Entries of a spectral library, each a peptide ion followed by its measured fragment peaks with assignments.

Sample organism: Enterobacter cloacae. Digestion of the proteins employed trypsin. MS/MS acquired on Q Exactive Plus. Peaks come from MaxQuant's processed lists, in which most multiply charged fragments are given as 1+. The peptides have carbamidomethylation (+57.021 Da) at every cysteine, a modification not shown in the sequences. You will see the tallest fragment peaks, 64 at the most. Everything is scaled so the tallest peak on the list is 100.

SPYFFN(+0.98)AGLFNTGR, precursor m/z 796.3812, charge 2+
1. 110.072[12]
2. 120.081[47] "F immonium"
3. 127.087[22]
4. 129.103[14]
5. 136.076[88] "Y immonium"
6. 141.102[6]
7. 147.113[7]
8. 157.098[28] "a2"
9. 157.133[7]
10. 159.092[11]
11. 173.128[8]
12. 175.120[31] "y1"
13. 183.150[7]
14. 185.093[30] "b2"
15. 185.129[7]
16. 187.144[6]
17. 201.124[12]
18. 229.120[6]
19. 233.129[13] "internal PY-CO"
20. 240.171[12]
21. 256.130[7]
22. 261.124[15] "internal PY"
23. 268.167[10]
24. 272.173[6]
25. 274.189[6]
26. 275.139[8]
27. 283.145[13]
28. 304.163[7]
29. 330.145[13] "b3-H2O"
30. 348.157[53] "b3"
31. 358.177[27]
32. 376.190[8]
33. 408.193[6] "internal PYF"
34. 439.257[8]
35. 462.237[8]
36. 467.232[23] "a4"
37. 487.220[30]
38. 495.225[17] "b4"
39. 505.235[10]
40. 662.377[9]
41. 672.373[9]
42. 729.389[9]
43. 744.402[16]
44. 764.408[42] "y7"
45. 786.413[42]
46. 818.464[12]
47. 819.468[18]
48. 835.443[76] "y8"
49. 932.547[8]
50. 950.472[91] "y9"
51. 986.531[19]
52. 1017.492[11]
53. 1061.589[10]
54. 1085.595[8]
55. 1088.544[24]
56. 1097.541[100] "y10"
57. 1175.628[17]
58. 1187.590[12]
59. 1201.632[9]
60. 1244.611[53] "y11"
61. 1305.662[28]
62. 1407.667[12] "y12"
63. 1408.681[13] "y12 iso1"
64. 1548.681[9]
Reliability: 99%